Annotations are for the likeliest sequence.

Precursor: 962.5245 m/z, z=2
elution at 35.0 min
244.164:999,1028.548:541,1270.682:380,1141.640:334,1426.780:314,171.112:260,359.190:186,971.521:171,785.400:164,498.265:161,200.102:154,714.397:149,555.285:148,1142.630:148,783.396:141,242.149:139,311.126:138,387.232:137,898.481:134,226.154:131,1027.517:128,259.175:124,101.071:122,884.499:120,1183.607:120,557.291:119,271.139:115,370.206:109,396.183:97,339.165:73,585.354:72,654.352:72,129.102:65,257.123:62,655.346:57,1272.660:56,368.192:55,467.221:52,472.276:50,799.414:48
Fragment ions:
ion	m/z
imm Q	101.071
y1-H2O	129.102
b2	171.112
internal AQ	200.102
y2-H2O	226.154
b3	242.149
y2	244.164
internal QQ	257.123
internal AAQ	271.139
y3	359.190
b4	370.206
y4	472.276
b5	498.265
b6	555.285
y5	585.354
b7	654.352
y6	714.397
b8	783.396
y8	884.499
y10	1028.548
y11	1141.640
y12	1270.682
y14	1426.780
Candidate: VAAQQGVELGSGIEIIDPK
Confidence: 99%
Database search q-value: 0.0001
From protein: Phosphate acetyltransferase (pta, Q9KT08)
Protein's organism: Vibrio cholerae
Measured neutral mass: 1923.034 Da
Stretches of unproven order: V1-A2, G10-S11, G12-I13, P18-K19

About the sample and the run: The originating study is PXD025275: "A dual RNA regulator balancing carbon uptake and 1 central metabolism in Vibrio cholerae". Material from Vibrio cholerae O1 biovar El Tor str. N16961 was analysed. Co-immunoprecipitation proteomics to identify proteins binding the small protein VcdP in Vibrio cholerae. Wild-type cells carrying an empty vector control or a SPA-tagged VcdP over-expression plasmid were pulled down with anti-FLAG antibody, in three replicates each. Sample details: material: cell lysate immunoprecipitate; genotype: wild type with empty vector control; treatment: anti-FLAG pull-down; medium: LB; time: mid-log phase. Cleaved with trypsin. Instrument and fragmentation method: Q Exactive Plus, HCD.